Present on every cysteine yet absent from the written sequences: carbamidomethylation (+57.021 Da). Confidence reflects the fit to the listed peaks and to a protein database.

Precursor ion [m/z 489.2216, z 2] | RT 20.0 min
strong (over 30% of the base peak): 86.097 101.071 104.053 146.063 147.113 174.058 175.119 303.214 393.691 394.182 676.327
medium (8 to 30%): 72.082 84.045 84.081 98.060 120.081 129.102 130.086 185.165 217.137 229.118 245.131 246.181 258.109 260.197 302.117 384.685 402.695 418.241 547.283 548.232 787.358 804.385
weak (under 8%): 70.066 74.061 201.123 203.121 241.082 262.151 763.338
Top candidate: [+42.0106]-MQEEDRK [very high, 99%]
Molecular formula: C38H64N12O16S | Error: +0.3 ppm | Intensity explained: 70% | Cleavages seen: 6 of 6 | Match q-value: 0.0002
Fragment annotation:
146.06 → a1
101.07 → immonium Q
394.18 → y6-NH3++
174.06 → b1
393.69 → y6-H2O++
104.05 → immonium M
147.11 → y1
303.21 → y2
676.33 → y5
804.39 → y6
84.05 → immonium E-H2O
547.28 → y4
129.10 → y1-H2O
84.08 → immonium K-NH3
787.36 → y6-NH3
302.12 → b2
418.24 → y3
402.70 → y6++
130.09 → y1-NH3
258.11 → int(QE)

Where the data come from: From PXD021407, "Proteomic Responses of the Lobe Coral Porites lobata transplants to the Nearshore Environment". Taxonomy: Porites lobata. Sample details: material: coral fragment; extract: host S9 post-mitochondrial protein fraction, tryptic digest. Protease: trypsin. Mass spectrometer: Q Exactive. Fragmentation method: HCD.